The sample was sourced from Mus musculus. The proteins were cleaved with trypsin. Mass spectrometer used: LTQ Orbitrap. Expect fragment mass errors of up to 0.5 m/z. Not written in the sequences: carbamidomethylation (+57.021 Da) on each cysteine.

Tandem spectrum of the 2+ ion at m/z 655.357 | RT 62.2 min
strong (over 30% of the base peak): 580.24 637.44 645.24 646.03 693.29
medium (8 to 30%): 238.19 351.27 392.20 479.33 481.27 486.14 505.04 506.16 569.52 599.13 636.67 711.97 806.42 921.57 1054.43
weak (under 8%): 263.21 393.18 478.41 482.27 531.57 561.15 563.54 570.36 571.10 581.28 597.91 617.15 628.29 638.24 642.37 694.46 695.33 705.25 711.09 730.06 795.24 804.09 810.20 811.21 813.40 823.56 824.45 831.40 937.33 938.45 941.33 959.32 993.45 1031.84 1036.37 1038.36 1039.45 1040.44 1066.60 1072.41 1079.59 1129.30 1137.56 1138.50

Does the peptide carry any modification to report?
Modified: yes (a heavy SILAC label on R12).

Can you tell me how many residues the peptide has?
The peptide is 12 residues long.

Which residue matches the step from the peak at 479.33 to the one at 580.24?
The separation is 100.91, consistent with threonine (T) at residue mass 101.05.

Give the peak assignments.
- 238.19: y2 +GR[Label:13C(6)]
- 351.27: y3 +I
- 479.33: y4 +Q
- 580.24: y5 +T
- 693.29: y6 +L
- 806.42: y7 +I
- 921.57: y8 +D
- 1079.59: y10 +SA
- 617.15: b6
- 831.40: b8 +LT
- 959.32: b9 +Q
- 1072.41: b10 +I
- 486.14: b5-H2O
- 599.13: b6-H2O
- 813.40: b8-H2O
- 941.33: b9-H2O
- 1054.43: b10-H2O
- 646.03: parent-H2O^2
- 581.28: y5 isotope
- 694.46: y6 isotope

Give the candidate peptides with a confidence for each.
1. ETSADILTQIGR[Label:13C(6)]: 99%